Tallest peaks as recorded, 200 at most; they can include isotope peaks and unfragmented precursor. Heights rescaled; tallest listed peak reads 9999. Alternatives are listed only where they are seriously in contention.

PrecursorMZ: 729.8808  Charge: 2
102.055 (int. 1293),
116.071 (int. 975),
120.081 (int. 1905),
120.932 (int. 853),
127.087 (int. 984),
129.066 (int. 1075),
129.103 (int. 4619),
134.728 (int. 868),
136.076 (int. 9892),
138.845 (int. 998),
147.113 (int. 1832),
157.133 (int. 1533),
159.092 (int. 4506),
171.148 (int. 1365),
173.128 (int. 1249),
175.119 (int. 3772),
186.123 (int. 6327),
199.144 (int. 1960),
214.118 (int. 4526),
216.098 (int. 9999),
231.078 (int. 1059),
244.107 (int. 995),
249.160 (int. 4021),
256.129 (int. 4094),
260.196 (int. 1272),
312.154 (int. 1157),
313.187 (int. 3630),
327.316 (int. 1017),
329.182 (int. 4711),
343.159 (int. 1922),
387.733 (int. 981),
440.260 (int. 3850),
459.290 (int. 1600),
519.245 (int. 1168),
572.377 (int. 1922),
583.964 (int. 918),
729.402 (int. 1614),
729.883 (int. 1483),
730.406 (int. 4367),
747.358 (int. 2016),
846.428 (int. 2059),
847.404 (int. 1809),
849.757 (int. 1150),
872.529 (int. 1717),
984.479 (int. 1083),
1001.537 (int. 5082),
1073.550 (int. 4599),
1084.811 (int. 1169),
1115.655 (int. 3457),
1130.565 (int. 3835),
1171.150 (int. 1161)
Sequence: TNLEWQDLAQLK
Conf.: 99%
Close rivals: nothing close
Formula: C65H103N17O21 | Precursor error: -3.0 ppm | Matched intensity: 33% | Cleavages seen: 7 of 11 | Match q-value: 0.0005 | Residues the ladder does not order: T1-N2, W5-D7, A9-Q10
Ion assignments: imm E = 102.055, y1-H2O = 129.103, y1 = 147.113, imm W = 159.092, b2 = 216.098, y2 = 260.196, b3-NH3 = 312.154, int LAQ = 313.187, b3 = 329.182, y4 = 459.290, y5 = 572.377, precursor^2+ = 729.883, y8 = 1001.537

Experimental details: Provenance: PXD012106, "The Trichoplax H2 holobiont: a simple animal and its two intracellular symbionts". The sample derives from Trichoplax sp. H2. Recorded for this sample: material: whole animals. The digest was prepared with trypsin. Mass spectrometer Q Exactive, fragmentation HCD.